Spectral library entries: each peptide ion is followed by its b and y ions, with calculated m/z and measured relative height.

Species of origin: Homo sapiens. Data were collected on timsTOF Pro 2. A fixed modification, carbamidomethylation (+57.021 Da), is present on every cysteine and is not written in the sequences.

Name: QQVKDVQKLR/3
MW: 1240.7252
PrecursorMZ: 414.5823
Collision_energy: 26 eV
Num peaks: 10
288.203 62 y2+
322.216 99 y5++
416.298 89 y3+
443.777 86 y7++
493.311 15 y8++
544.357 38 y4+
643.425 28 y5+
698.383 100 b6+
758.452 63 y6+
886.547 15 y7+

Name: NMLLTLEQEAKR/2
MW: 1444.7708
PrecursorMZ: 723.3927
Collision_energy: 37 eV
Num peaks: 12
246.091 28 b2+
359.175 100 b3+
374.251 8 y3+
472.259 15 b4+
503.294 30 y4+
573.307 29 b5+
631.352 32 y5+
760.395 21 y6+
873.479 19 y7+
974.527 55 y8+
1087.611 56 y9+
1200.695 12 y10+

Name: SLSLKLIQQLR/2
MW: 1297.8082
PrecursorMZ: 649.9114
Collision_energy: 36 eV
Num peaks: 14
288.155 53 b3+
288.203 64 y2+
401.239 9 b4+
416.262 41 y3+
529.334 23 b5+
544.320 22 y4+
642.418 41 b6+
657.404 100 y5+
755.503 50 b7+
770.488 79 y6+
898.583 77 y7+
1011.667 38 y8+
1098.699 20 y9+
1211.783 10 y10+

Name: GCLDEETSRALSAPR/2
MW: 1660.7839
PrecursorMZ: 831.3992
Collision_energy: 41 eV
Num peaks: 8
272.172 27 y2+
430.241 100 y4+
446.170 22 b4+
575.213 69 b5+
614.362 88 y6+
1319.590 47 b12+
1390.627 53 b13+
1487.679 20 b14+

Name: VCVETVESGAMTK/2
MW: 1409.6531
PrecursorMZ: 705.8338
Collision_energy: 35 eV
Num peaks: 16
248.160 5 y2+
260.106 67 b2+
359.175 58 b3+
379.201 13 y3+
450.238 29 y4+
488.217 52 b4+
507.260 33 y5+
589.265 21 b5+
594.292 34 y6+
723.334 45 y7+
822.403 40 y8+
923.450 31 y9+
1052.493 100 y10+
1151.561 48 y11+
1163.507 19 b11+
1311.592 28 y12+

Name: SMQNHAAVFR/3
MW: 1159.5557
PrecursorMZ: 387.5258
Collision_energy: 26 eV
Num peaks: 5
421.256 79 y3+
492.293 56 y4+
563.330 100 y5+
700.389 54 y6+
814.432 65 y7+

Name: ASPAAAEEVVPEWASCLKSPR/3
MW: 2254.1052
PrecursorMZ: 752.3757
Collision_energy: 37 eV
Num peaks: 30
272.172 42 y2+
327.166 35 b4+
359.204 74 y3+
398.203 48 b5+
424.226 21 y7++
459.745 26 y8++
469.241 33 b6+
487.299 20 y4+
552.785 41 y9++
598.283 11 b7+
600.383 19 y5+
617.306 54 y10++
665.832 100 y11++
715.366 76 y12++
760.413 31 y6+
764.901 37 y13++
829.422 9 y14++
847.445 33 y7+
893.943 48 y15++
918.483 34 y8+
929.462 49 y16++
964.980 25 y17++
992.478 23 b19++
1000.499 59 y18++
1049.025 38 y19++
1104.562 51 y9+
1233.604 11 y10+
1330.657 34 y11+
1429.726 56 y12+
1528.794 9 y13+

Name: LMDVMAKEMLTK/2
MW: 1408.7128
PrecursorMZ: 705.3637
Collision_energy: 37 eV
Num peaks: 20
245.132 15 b2+
248.160 7 y2+
360.159 100 b3+
361.245 33 y3+
459.227 48 b4+
492.285 27 y4+
590.268 37 b5+
621.328 36 y5+
661.305 17 b6+
749.423 31 y6+
789.400 7 b7+
820.460 52 y7+
918.442 18 b8+
951.500 39 y8+
1049.483 17 b9+
1050.569 47 y9+
1162.567 15 b10+
1165.596 47 y10+
1263.615 15 b11+
1296.636 7 y11+